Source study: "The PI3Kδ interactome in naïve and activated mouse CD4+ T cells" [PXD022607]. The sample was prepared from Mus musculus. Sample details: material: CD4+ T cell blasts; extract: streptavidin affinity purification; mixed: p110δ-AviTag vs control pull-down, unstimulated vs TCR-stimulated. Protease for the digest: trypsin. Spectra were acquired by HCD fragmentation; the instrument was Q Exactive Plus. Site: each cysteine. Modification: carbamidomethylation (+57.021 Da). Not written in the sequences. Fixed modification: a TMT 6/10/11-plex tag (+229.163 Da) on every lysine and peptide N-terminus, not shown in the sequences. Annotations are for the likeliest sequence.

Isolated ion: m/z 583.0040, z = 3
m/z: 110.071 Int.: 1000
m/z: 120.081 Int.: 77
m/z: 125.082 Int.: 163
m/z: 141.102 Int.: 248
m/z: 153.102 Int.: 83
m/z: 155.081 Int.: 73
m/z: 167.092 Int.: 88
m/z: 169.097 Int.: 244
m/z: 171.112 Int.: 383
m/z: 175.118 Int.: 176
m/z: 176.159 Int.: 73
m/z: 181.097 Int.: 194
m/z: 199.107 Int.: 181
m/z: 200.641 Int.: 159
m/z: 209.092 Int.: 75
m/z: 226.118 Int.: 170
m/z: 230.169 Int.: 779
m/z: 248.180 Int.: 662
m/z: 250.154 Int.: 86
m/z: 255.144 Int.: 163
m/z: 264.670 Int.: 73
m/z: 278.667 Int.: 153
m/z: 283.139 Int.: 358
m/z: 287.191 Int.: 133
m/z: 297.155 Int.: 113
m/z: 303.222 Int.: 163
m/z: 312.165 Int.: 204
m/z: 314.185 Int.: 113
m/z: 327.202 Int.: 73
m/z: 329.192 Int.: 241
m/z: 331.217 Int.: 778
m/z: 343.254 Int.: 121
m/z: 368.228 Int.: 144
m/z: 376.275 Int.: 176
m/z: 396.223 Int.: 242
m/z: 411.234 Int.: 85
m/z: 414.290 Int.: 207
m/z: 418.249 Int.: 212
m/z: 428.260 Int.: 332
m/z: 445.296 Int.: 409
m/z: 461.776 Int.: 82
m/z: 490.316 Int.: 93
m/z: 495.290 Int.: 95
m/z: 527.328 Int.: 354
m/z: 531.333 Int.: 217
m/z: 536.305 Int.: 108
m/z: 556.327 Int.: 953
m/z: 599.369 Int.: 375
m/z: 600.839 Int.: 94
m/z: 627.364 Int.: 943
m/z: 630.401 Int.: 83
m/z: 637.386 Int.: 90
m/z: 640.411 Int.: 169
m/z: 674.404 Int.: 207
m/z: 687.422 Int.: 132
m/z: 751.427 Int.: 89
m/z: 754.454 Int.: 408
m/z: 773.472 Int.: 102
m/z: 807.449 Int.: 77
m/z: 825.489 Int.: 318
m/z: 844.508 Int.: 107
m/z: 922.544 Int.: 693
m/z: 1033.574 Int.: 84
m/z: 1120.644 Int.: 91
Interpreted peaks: int(AP-CO) at 141.102; int(GP) at 155.081; int(AP) at 169.097; int(PT-CO) at 171.112; y1 at 175.118; int(PT-H2O) at 181.097; int(PT) at 199.107; int(PQ) at 226.118; intact tag at 230.169; y2-NH3 at 255.144; int(PAN) at 283.139; int(PQA) at 297.155; a1 at 303.222; y3-NH3 at 312.165; int(NLV) at 327.202; y3 at 329.192; b1 at 331.217; int(PANL) at 396.223; y4-NH3 at 411.234; y4 at 428.260; y9++ at 461.776; int(PANLV) at 495.290; y5 at 527.328; b3 at 556.327; a4 at 599.369; b4 at 627.364; y6 at 640.411; y7 at 754.454; b6-H2O at 807.449; y8 at 825.489; y9 at 922.544; y11 at 1120.644
Assignment: TPQAPTPANLVVGPR
Reliability: near certain
Chemical formula: C75[13C]4H132N21[15N]O22
Calculated mass: 1745.9991 Da
Bond coverage: 11 of 14
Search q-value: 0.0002
Protein: Serine/arginine repetitive matrix protein 2 (Srrm2, Q8BTI8)
Protein positions: 2281-2295
Protein's organism: Mus musculus
Residues the ladder does not order: P2-Q3, P5-T6, G13-P14